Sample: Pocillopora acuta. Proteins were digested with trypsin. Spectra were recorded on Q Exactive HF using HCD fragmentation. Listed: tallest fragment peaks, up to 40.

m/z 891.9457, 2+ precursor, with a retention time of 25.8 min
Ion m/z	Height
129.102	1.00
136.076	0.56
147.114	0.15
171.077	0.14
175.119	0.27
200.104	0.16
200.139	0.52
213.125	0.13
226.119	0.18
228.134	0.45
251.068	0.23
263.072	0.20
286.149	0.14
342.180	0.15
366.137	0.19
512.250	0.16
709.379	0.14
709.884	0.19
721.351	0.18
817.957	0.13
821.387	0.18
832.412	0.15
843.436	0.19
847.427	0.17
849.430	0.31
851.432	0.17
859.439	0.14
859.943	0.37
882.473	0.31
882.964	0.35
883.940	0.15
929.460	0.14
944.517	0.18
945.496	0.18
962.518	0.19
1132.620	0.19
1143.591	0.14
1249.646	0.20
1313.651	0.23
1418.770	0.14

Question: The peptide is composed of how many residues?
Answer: 17 amino acid residues.

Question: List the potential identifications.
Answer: NLNQGGHKIGLGLDM(+15.99)EA (confidence 0.99)

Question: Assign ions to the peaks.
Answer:
| m/z | ion |
|---|---|
| 200.14 | a2 |
| 228.13 | b2 |
| 859.94 | prec-CH4SO^2 |
| 849.43 | b8 |
| 1313.65 | y13 |
| 366.14 | y3 |
| 962.52 | b9 |
| 709.88 | b14^2+i |
| 1132.62 | b11 |
| 944.52 | b9-H2O |
| 821.39 | y8 |
| 721.35 | b7 |
| 945.50 | b9-NH3 |
| 847.43 | b16^2 |
| 832.41 | b8-NH3 |
| 342.18 | b3 |
| 709.38 | b14^2 |

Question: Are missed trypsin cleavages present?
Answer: Yes, 1; the enzyme did not cut after K8.